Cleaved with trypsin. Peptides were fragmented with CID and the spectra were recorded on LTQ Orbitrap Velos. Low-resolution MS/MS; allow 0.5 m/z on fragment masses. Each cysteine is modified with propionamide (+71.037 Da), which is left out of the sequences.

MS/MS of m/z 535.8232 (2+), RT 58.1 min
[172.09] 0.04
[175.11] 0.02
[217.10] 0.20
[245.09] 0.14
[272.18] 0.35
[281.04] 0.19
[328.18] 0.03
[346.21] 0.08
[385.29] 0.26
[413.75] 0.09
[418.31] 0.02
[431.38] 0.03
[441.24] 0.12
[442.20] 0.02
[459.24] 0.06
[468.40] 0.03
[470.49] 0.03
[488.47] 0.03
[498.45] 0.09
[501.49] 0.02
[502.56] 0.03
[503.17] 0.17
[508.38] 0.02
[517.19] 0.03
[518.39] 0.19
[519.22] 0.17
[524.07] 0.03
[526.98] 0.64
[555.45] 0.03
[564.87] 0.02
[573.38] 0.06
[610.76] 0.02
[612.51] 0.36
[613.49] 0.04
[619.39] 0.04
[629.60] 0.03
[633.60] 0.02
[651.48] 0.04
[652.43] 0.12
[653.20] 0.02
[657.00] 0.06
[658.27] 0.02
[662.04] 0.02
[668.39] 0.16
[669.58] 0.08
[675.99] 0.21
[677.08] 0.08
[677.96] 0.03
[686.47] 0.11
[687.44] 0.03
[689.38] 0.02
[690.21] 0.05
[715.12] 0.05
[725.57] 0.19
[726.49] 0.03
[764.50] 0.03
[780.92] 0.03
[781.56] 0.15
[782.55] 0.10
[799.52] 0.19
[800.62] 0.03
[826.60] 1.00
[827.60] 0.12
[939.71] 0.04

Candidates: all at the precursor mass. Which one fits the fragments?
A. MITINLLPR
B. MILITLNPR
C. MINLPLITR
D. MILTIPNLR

MITINLLPR, candidate A.

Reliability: confident
Identified fragments:
175.11  y1
217.10  a2
245.09  b2
272.18  y2
328.18  b3-H2O
346.21  b3
385.29  y3
413.75  y7++
441.24  b4-H2O
442.20  b4-H2O iso1
459.24  b4
470.49  y8++
498.45  y4
526.98  p-H2O++
573.38  b5
612.51  y5
613.49  y5 iso1
668.39  b6-H2O
669.58  b6-H2O iso1
686.47  b6
687.44  b6 iso1
725.57  y6
726.49  y6 iso1
781.56  b7-H2O
799.52  b7
800.62  b7 iso1
826.60  y7
827.60  y7 iso1
939.71  y8